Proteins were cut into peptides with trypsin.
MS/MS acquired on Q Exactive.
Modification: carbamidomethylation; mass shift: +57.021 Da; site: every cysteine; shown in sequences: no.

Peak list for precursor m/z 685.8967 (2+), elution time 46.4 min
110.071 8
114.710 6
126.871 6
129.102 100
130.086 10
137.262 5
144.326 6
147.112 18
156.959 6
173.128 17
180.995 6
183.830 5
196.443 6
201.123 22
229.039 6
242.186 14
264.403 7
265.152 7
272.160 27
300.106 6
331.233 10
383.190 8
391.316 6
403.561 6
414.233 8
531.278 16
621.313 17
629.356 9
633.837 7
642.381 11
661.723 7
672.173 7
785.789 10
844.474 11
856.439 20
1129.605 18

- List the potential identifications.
  IKGDITTPDVAIK, probability 0.99

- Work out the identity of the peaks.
  129.102,y1-H2O
130.086,y1-NH3
147.112,y1
242.186,b2
331.233,y3
383.190,internal PDVA
414.233,b4
629.356,y12++
642.381,y6
844.474,y8
1129.605,y11